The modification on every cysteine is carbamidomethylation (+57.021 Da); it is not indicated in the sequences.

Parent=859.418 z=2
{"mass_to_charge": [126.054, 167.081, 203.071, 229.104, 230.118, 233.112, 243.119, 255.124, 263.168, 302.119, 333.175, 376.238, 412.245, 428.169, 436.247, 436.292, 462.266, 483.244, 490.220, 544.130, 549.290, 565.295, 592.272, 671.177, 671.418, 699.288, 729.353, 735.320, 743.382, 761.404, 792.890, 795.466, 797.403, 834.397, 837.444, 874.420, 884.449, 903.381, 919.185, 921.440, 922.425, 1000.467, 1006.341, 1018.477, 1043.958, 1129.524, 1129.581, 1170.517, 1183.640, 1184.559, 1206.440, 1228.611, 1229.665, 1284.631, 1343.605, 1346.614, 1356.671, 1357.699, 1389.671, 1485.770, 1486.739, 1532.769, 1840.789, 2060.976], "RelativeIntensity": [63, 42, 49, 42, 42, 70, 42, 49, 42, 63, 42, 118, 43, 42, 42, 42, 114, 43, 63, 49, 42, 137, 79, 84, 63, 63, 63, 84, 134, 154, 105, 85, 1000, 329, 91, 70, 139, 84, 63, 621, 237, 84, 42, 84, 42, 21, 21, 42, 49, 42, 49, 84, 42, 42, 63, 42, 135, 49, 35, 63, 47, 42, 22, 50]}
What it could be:
#1 GKFTDADVSPPLQEVD (0.99)
PTMs: none
Formula: C75H116N18O28
Explained intensity: 49%
Annotation:
- 233.11: y2
- 490.22: y4
- 565.30: internal-PPLQE
- 735.32: b7
- 792.89: b15++
- 797.40: y7
- 834.40: b8
- 884.45: y8
- 921.44: b9
- 1000.47: b10-H2O
- 1018.48: b10
- 1228.61: b12
- 1356.67: b13

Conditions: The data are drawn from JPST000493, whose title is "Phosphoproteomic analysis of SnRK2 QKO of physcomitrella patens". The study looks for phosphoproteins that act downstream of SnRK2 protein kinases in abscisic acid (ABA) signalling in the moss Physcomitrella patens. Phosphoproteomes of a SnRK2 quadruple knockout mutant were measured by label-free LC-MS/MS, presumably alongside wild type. Sample conditions: organism: Physcomitrella patens. Protease for the digest: trypsin. Instrument for these spectra: TripleTOF 5600.